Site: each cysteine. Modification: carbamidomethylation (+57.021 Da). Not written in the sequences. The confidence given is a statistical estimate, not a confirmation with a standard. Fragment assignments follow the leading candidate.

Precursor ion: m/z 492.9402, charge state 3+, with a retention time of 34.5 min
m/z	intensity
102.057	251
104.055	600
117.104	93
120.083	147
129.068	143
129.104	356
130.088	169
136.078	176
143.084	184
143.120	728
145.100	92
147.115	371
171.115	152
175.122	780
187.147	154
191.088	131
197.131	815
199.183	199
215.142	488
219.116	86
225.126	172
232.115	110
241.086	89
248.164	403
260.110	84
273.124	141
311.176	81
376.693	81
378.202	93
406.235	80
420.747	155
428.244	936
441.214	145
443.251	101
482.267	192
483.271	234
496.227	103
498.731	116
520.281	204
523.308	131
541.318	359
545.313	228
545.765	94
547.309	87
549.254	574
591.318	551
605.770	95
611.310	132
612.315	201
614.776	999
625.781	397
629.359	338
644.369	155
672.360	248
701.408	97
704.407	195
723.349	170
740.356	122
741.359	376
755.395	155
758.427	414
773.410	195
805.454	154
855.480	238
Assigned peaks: [(147.115, "y1 +K"), (248.164, "y2 +T"), (406.235, "y4 +GT"), (520.281, "y5 +N"), (591.318, "y6 +A"), (704.407, "y7 +I"), (805.454, "y8 +T"), (541.318, "b5"), (672.360, "b6 +M"), (773.410, "b7 +T"), (129.104, "y1-H2O"), (130.088, "y1-NH3"), (175.122, "b3-H2O++"), (523.308, "b5-H2O"), (755.395, "b7-H2O"), (378.202, "b7-H2O++"), (644.369, "a6"), (273.124, "internal NGT"), (104.055, "Imm-M")]
Matches:
  RIPSSMTIANGTTK (prob. 99%)
Mods: none
Backbone bonds with an ion: 8 of 13
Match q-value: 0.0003
Protein match: asparagine synthase (glutamine-hydrolyzing) (asnB, A0A1D2LRT6)
Position in protein: 511-524
Species: Brochothrix thermosphacta
Order taken from the database: R1-S5, G11-T12

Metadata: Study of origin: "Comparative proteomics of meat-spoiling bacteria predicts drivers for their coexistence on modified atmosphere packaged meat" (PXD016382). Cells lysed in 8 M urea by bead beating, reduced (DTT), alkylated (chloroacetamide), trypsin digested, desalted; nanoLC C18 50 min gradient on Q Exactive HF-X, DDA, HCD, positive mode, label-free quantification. Recorded for this sample: material: bacterial cells; medium: meat simulation medium; time: exponential growth phase. Proteolysis was carried out with trypsin. MS2 spectra: HCD, acquired on Q Exactive HF-X.